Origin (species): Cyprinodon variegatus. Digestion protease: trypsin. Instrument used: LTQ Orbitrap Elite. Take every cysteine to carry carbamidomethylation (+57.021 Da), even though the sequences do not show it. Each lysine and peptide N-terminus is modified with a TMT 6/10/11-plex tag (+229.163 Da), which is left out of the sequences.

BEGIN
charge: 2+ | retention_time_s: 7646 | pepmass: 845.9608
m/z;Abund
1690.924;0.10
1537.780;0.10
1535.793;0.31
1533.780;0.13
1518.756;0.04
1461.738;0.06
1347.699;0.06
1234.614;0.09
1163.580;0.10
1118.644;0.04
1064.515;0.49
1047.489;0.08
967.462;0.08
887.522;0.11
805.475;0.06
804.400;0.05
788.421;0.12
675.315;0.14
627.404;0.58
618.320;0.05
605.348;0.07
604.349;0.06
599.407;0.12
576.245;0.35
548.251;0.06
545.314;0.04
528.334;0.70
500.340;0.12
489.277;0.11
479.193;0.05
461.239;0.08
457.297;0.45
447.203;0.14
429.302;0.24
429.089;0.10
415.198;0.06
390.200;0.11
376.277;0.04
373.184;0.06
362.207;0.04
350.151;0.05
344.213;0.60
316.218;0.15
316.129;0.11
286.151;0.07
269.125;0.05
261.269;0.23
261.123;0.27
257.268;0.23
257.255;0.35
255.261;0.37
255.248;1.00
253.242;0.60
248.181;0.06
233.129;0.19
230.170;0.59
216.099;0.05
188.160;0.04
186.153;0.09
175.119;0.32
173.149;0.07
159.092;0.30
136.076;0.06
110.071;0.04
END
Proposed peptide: NLAVPYWEVSQR - firm, 99%
PTMs: only the fixed ones
Theoretical neutral mass: 1689.9041 Da
Precursor error: +1.7 ppm
Explained intensity: 60%
Bond coverage: 9 of 11
Matched peaks: 136.076 = Y immonium, 159.092 = W immonium, 175.119 = y1, 216.099 = internal-SQ, 230.170 = whole tag, 233.129 = internal-PY-CO, 261.123 = internal-PY, 286.151 = y2-NH3, 316.129 = internal-WE, 316.218 = a1, 344.213 = b1, 350.151 = internal-YW, 373.184 = y3-NH3, 415.198 = internal-WEV, 429.302 = a2, 447.203 = internal-PYW, 457.297 = b2, 479.193 = internal-YWE, 489.277 = y4, 500.340 = a3, 528.334 = b3, 576.245 = internal-PYWE, 599.407 = a4, 618.320 = y5, 627.404 = b4, 675.315 = internal-PYWEV, 804.400 = y6, 887.522 = b6, 967.462 = y7, 1047.489 = y8-NH3, 1064.515 = y8, 1163.580 = y9, 1234.614 = y10, 1347.699 = y11